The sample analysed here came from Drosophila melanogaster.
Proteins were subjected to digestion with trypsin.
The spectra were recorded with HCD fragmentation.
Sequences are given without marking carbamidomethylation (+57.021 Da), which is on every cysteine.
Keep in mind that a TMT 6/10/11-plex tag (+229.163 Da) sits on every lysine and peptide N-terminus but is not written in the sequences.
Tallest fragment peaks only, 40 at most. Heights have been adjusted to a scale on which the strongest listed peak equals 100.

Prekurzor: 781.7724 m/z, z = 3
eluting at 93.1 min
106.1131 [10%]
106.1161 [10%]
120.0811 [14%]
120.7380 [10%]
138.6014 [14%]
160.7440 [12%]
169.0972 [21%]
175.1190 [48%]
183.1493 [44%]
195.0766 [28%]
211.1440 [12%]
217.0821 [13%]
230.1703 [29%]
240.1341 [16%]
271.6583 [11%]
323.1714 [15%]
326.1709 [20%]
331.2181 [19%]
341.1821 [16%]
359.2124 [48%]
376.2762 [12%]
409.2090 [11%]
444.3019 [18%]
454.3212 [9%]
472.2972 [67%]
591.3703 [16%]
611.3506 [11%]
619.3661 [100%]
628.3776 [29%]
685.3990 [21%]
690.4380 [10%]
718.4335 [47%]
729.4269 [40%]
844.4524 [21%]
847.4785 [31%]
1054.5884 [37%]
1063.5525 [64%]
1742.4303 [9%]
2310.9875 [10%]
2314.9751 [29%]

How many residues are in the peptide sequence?
Peptide length = 19 residues.

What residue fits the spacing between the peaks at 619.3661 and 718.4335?
The gap equals 99.0674 and corresponds to valine (V), which has a residue mass of 99.0684.

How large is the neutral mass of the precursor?
It is 2342.295 Da, since (m/z − 1.00728) × 3 gives that value.

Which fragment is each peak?
immonium F at 120.0811, int PA at 169.0972, y(1) at 175.1190, int LP-CO at 183.1493, int LP at 211.1440, int TD at 217.0821, cleaved tag at 230.1703, int PAA at 240.1341, int PLD at 326.1709, a(1) at 331.2181, int TPAA at 341.1821, b(1) at 359.2124, a(2) at 444.3019, b(2) at 472.2972, a(3) at 591.3703, y(6)-NH3 at 611.3506, b(3) at 619.3661, y(6) at 628.3776, a(4) at 690.4380, b(4) at 718.4335, y(7) at 729.4269, y(8) at 844.4524, b(5) at 847.4785, y(10) at 1054.5884, b(7) at 1063.5525

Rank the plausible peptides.
ELFVETDILPLDTPAATIR
Confidence: very strong

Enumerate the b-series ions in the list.
b1, b2, b3, b4, b5 and b7.

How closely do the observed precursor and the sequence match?
With a calculated m/z of 781.7718, the error comes to +0.7 ppm.

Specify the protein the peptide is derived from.
GMP synthase (glutamine-hydrolyzing) (bur, Q8WSN4), residues 38 to 56; the same sequence is also encoded elsewhere (other genes: 1).